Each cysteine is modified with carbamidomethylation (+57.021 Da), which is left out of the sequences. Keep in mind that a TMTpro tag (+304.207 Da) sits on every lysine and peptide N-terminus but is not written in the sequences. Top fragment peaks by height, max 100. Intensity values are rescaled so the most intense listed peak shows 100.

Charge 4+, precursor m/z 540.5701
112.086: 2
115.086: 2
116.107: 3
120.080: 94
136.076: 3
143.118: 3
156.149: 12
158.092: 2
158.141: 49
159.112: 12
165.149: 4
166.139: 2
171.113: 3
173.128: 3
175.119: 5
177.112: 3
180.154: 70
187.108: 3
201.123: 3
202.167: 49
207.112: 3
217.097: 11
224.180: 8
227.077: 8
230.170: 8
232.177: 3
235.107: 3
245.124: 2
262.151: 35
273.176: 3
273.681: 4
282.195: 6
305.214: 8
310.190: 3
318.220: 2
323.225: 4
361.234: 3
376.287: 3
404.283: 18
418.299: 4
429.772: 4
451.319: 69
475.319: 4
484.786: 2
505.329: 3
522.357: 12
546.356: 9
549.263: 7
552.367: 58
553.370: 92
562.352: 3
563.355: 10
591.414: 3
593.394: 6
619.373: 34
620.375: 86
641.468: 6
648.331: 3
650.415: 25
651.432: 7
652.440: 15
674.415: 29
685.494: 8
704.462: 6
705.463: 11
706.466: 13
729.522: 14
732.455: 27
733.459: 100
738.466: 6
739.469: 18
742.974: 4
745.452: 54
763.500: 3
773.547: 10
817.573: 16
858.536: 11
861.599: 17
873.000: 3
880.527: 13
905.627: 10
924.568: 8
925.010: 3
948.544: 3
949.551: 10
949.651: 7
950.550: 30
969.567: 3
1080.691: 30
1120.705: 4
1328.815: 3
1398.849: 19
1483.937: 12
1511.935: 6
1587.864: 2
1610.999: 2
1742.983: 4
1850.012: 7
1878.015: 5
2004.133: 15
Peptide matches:
1. KRPFFNIVATDSR: strong
Calculated mass: 2158.2508 Da; Precursor mass error: +0.2 ppm; Share of listed intensity explained: 14%; Bonds covered: 5 of 12; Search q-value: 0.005; Neutral mass: 2158.251 Da
Ion assignments:
imm(R-NH3)	112.086
imm(F)	120.080
y1-NH3	158.092
y1	175.119
y2-NH3	245.124
y2	262.151
cleaved tag	305.214
y5	549.263
y6	648.331
b4-NH3	1120.705
b6	1398.849
a7	1483.937
b7	1511.935
b8	1610.999

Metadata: Enzymatic digestion was performed using trypsin. Measurements were performed with Orbitrap Exploris 480 as the instrument. Processing: isotope clusters collapsed and converted to charge 1; other peaks left as measured.